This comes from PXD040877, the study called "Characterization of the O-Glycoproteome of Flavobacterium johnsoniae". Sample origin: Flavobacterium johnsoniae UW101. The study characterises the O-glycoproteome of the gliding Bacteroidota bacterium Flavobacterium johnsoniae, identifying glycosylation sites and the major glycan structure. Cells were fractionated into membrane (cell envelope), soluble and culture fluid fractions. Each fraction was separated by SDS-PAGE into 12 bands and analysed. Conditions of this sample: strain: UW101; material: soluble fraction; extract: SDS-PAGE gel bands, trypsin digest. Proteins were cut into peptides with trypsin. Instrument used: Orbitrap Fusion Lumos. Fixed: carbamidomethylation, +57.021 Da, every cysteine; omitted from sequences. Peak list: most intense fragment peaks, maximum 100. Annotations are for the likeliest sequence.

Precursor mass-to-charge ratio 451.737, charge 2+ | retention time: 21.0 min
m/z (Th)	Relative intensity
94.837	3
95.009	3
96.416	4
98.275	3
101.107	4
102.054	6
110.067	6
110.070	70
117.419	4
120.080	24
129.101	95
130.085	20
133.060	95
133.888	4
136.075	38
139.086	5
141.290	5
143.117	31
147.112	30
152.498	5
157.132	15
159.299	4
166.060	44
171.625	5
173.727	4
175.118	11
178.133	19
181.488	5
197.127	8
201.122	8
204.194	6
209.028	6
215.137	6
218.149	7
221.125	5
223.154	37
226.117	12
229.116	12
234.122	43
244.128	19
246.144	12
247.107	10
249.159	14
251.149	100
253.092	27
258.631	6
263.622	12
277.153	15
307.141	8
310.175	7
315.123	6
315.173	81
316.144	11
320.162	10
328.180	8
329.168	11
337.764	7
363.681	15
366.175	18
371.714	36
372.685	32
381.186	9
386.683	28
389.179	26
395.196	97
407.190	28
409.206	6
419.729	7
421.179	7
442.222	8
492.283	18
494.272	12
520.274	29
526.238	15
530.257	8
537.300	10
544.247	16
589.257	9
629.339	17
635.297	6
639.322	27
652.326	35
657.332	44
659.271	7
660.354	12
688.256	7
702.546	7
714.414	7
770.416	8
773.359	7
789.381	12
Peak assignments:
- 101.107: immonium K
- 110.070: immonium H
- 133.060: y1
- 136.075: immonium Y
- 223.154: a2
- 229.116: y2-NH3
- 244.128: internal DK
- 246.144: y2
- 249.159: internal YL-CO
- 251.149: b2
- 253.092: internal HD
- 277.153: internal YL
- 320.162: b5-H2O++
- 329.168: b5++
- 366.175: b3
- 381.186: internal HDK
- 386.683: y6-NH3++
- 395.196: y6++
- 407.190: internal DKY
- 409.206: y3
- 494.272: b4
- 520.274: y4-NH3
- 537.300: y4
- 544.247: internal HDKY
- 629.339: a5
- 635.297: y5-NH3
- 639.322: b5-H2O
- 652.326: y5
- 657.332: b5
- 770.416: b6
- 789.381: y6
Sequences that fit:
  LHDKYLN: 0.99
Molecular formula: C41H63N11O12 | Calculated monoisotopic mass: 901.4658 Da | Share of listed intensity explained: 51% | Bond coverage: 6 of 6 | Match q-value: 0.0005 | Protein match: Carbonic anhydrase 2 (Fjoh_4763, A5FAL3) | Position in protein: 130-136 | Protein's organism: Flavobacterium johnsoniae | Precursor neutral mass: 901.459 Da | Residues the ladder does not order: none